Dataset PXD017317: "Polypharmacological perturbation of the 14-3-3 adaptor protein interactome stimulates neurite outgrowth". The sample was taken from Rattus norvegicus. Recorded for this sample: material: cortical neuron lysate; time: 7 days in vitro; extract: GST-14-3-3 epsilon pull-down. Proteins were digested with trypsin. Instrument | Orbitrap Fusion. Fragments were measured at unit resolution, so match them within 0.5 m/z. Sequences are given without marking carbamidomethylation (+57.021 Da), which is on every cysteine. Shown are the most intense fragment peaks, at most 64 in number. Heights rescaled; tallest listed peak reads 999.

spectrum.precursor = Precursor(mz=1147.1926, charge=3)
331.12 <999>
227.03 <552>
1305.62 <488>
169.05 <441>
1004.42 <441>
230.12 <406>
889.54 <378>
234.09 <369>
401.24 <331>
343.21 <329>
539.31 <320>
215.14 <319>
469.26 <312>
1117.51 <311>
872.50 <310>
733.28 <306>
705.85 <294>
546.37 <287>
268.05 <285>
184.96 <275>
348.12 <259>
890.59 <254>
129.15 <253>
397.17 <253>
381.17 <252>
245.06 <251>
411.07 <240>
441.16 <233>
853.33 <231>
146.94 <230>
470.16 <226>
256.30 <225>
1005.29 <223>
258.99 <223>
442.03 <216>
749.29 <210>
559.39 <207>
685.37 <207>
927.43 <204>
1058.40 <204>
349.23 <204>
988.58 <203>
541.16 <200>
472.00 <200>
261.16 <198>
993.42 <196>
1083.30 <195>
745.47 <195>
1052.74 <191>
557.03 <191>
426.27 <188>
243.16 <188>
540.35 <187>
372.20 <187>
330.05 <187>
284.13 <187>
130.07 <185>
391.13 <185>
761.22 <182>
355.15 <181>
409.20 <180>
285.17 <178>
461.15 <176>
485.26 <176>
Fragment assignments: {"234.09": "y(2)", "331.12": "y(3)", "230.12": "y(4)(2+)", "546.37": "y(5)", "761.22": "y(7)", "381.17": "y(7)(2+)", "889.54": "y(8)", "1004.42": "y(9)", "1117.51": "y(10)", "559.39": "y(10)(2+)", "1305.62": "y(12)", "261.16": "b(2)", "348.12": "b(3)", "129.15": "y(1)-H2O", "243.16": "b(2)-H2O", "330.05": "b(3)-H2O", "749.29": "b(7)-H2O", "391.13": "a(4)", "890.59": "y(8) iso1", "1005.29": "y(9) iso1"}
Peptide: EMSASNFESSPEIEESPAVLSTLDQSQSQPSK (90%)
Molecular formula: C143H227N37O59S
Precursor error: -1.8 ppm
Share of listed intensity explained: 37%
Cleavages seen: 11 of 31
Observed mass: 3438.556 Da
Residues the ladder does not order: E1-M2, A4-L20, S21-T22, S26-Q27, S31-K32